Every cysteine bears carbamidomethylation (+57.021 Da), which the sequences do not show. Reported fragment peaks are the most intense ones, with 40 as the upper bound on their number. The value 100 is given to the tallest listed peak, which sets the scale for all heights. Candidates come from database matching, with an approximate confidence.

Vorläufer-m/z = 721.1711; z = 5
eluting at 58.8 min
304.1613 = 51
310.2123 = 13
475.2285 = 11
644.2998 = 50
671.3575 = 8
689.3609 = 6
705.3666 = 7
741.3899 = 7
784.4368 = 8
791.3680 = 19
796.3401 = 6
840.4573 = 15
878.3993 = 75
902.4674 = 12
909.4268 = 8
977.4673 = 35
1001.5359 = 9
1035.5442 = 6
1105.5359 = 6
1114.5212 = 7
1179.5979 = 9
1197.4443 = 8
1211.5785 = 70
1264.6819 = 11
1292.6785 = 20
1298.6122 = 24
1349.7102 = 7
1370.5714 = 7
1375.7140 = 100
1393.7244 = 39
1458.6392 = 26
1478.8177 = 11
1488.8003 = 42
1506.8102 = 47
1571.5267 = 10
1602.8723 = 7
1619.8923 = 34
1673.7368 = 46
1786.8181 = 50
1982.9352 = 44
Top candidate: KVSCPVIGGHSGITILPVISQCSPHVSFPQDER - 0.99
Formula: C157H253N45O48S2; Monoisotopic mass: 3600.8181 Da; Explained intensity: 89%; Backbone bonds with an ion: 20 of 32; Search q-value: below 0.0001; Observed mass: 3600.819 Da; Residues whose order the peaks leave open: K1-C4, P5-V6, G8-H10, S11-G12, P17-V18, S20-Q21, P29-D31, E32-R33
Fragment assignments:
304.1613 = 51 (y2)
310.2123 = 13 (internal-PVI)
475.2285 = 11 (b4)
644.2998 = 50 (y5)
671.3575 = 8 (b6)
689.3609 = 6 (?)
705.3666 = 7 (?)
741.3899 = 7 (?)
784.4368 = 8 (b7)
791.3680 = 19 (y6)
796.3401 = 6 (?)
840.4573 = 15 (?)
878.3993 = 75 (y7)
902.4674 = 12 (?)
909.4268 = 8 (?)
977.4673 = 35 (y8)
1001.5359 = 9 (?)
1035.5442 = 6 (b10)
1105.5359 = 6 (b11-NH3)
1114.5212 = 7 (y9)
1179.5979 = 9 (b12)
1197.4443 = 8 (?)
1211.5785 = 70 (y10)
1264.6819 = 11 (a13)
1292.6785 = 20 (b13)
1298.6122 = 24 (y11)
1349.7102 = 7 (?)
1370.5714 = 7 (?)
1375.7140 = 100 (b14-H2O)
1393.7244 = 39 (b14)
1458.6392 = 26 (y12)
1478.8177 = 11 (a15)
1488.8003 = 42 (b15-H2O)
1506.8102 = 47 (b15)
1571.5267 = 10 (?)
1602.8723 = 7 (b16-NH3)
1619.8923 = 34 (b16)
1673.7368 = 46 (y14)
1786.8181 = 50 (y15)
1982.9352 = 44 (y17)

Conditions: Sample organism: Schistosoma mansoni. Recorded for this sample: material: esophageal fragment; time: adult, 45 days after mouse infection. The proteins had been digested by trypsin.